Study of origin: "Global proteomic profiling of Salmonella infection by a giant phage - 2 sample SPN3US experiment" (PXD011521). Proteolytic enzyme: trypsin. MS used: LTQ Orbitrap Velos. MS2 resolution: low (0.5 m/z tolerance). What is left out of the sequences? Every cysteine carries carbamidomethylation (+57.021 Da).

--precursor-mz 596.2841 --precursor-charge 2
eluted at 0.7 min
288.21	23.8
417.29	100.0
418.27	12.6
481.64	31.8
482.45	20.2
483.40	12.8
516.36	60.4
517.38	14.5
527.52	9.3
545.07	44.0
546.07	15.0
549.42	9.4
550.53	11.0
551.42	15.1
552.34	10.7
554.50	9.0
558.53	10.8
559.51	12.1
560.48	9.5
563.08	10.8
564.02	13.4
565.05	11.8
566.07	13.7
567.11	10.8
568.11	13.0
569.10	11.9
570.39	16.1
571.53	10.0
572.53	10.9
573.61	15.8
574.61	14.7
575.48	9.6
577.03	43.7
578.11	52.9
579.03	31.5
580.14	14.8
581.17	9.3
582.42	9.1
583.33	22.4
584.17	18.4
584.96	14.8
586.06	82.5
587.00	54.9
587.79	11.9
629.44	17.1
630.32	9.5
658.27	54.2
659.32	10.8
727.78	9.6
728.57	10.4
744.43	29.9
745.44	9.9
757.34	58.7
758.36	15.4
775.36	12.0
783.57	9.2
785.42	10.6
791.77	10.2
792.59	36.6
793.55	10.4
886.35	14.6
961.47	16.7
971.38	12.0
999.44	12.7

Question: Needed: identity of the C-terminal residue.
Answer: Arginine, i.e. R.

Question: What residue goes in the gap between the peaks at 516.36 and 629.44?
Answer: Subtraction gives 113.08, which matches the residue mass of leucine or isoleucine (L/I) (113.08).

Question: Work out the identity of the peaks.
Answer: 417.29 -> y3 +EIR, 516.36 -> y4 +V, 629.44 -> y5 +L, 744.43 -> y6 +D, 961.47 -> y8 +GC, 481.64 -> y8 2+, 775.36 -> b7, 658.27 -> b6-H2O, 757.34 -> b7-H2O, 886.35 -> b8-H2O, 999.44 -> b9-H2O, 288.21 -> y2 or b3, 418.27 -> y3 13C, 517.38 -> y4 13C, 659.32 -> b6-H2O 13C, 745.44 -> y6 13C, 758.36 -> b7-H2O 13C

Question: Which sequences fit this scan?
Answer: ETGCDLVEIR (99%)

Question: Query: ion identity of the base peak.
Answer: What appears at m/z 417.29 is y3, namely the last 3 residues (EIR), charge 1+.

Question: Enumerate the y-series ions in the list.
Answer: y3, y4, y5, y6 and y8.